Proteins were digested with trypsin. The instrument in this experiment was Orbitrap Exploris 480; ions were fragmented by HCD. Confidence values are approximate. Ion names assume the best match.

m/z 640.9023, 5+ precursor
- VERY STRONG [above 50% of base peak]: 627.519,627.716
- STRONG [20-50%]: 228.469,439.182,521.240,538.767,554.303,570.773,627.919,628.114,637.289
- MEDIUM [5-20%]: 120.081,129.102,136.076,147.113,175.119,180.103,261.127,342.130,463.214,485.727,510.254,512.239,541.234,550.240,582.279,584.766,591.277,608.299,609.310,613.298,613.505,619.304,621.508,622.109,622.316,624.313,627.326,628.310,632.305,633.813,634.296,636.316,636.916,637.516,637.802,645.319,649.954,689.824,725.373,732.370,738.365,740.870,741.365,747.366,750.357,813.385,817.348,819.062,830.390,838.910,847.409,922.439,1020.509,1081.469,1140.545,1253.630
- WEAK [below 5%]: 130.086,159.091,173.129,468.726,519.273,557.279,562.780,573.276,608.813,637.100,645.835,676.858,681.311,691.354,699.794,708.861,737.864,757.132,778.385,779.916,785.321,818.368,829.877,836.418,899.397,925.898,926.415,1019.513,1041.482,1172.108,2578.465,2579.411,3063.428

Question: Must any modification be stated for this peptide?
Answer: Yes, the peptide has oxidation on M5.

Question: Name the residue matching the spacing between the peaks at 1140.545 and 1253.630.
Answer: The observed gap, 113.085, agrees with the residue mass of leucine or isoleucine (L/I), 113.084.

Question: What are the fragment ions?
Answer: [(175.119, "y1+"), (554.303, "y5+"), (691.354, "y6+"), (778.385, "y7+"), (922.439, "y9+"), (1019.513, "y10+"), (510.254, "y10++"), (538.767, "y11++"), (582.279, "y12++"), (689.824, "y14++"), (925.898, "y18++"), (649.954, "y19+++"), (485.727, "b8++"), (1041.482, "b9+"), (521.240, "b9++"), (1140.545, "b10+"), (570.773, "b10++"), (1253.630, "b11+"), (627.326, "b11++"), (608.299, "b16+++"), (637.289, "b17+++"), (573.276, "y12-H2O++"), (637.802, "y13-NH3++"), (681.311, "y14-NH3++"), (512.239, "b9-H2O++"), (342.130, "PED internal"), (439.182, "PPED internal"), (1020.509, "y10+ isotope")]

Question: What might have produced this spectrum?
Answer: AHREM[Oxidation]LESAVLPPEDMSQSGPSGSHPQGPR
Estimated probability: 0.99
Not ruled out: -

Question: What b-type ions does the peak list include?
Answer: b8, b9, b10, b11, b16 and b17.

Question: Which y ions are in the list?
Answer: y1, y5, y6, y7, y9, y10, y11, y12, y14, y18 and y19.

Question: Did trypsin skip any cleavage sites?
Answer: 1 in total, after R3.